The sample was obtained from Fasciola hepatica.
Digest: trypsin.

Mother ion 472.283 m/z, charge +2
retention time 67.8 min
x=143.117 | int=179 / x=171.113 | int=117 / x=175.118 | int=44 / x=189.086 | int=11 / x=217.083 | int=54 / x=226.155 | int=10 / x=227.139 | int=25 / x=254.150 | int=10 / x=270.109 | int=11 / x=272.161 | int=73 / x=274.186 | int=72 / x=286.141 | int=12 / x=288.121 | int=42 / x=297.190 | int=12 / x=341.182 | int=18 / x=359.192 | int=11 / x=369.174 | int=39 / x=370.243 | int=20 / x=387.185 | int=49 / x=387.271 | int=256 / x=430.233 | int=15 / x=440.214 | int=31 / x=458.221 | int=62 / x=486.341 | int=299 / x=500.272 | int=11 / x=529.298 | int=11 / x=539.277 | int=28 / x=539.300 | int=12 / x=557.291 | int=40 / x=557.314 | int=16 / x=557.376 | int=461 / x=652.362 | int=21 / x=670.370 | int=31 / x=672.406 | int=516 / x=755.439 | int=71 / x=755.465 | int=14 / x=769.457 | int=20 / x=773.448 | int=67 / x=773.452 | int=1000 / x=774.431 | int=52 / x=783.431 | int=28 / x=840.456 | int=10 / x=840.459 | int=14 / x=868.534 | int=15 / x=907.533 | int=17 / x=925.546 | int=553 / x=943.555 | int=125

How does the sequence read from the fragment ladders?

A neutral mass of 942.551 Da follows from the precursor at m/z 472.283 with charge 2+.

y series, C-terminal end first, starting from the mass of water plus a proton (19.018):
y1 175.118: +156.100 = R
y2 274.186: +99.068 = V
y3 387.271: +113.085 = L/I
y4 486.341: +99.070 = V
y5 557.376: +71.035 = A
y6 672.406: +115.030 = D
y7 773.452: +101.046 = T
Subtracting the last y ion from MH+: 170.11 = possibly A + V, or G + L/I (order not shown)

b series, read from the N-terminus, starting from a proton (1.007):
b2 171.113: +170.106 = possibly A + V, or G + L/I (order not shown)
b3 272.161: +101.048 = T
b4 387.185: +115.024 = D
b5 458.221: +71.036 = A
b6 557.291: +99.070 = V
b7 670.370: +113.079 = L/I
b8 769.457: +99.087 = V
Step from the final b ion to the whole peptide (MH+ - H2O): 156.09 = R

Putting the steps together: [170.106]TDAVLVR. This is not a full sequence. L stands for leucine or isoleucine, which have the same mass.

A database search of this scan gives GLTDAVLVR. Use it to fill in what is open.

Gap 170.106 -> GL (170.106)
The whole peptide comes to 942.550 Da, against 942.551 measured.

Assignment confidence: 99%
Explained peaks: 773.452 = y7; 672.406 = y6; 557.376 = y5; 486.341 = y4; 387.271 = y3; 143.117 = a2; 943.555 = prec; 171.113 = b2; 272.161 = b3; 274.186 = y2; 755.439 = y7-H2O; 458.221 = b5; 217.083 = internal TD; 387.185 = b4; 175.118 = y1; 288.121 = internal TDA; 557.291 = b6; 369.174 = b4-H2O; 670.370 = b7; 440.214 = b5-H2O; 539.277 = b6-H2O; 652.362 = b7-H2O; 769.457 = b8; 370.243 = y3-NH3; 868.534 = y8-H2O; 286.141 = internal DAV; 270.109 = internal TDA-H2O; 529.298 = a6; 189.086 = internal TD-CO; 359.192 = a4; 254.150 = b3-H2O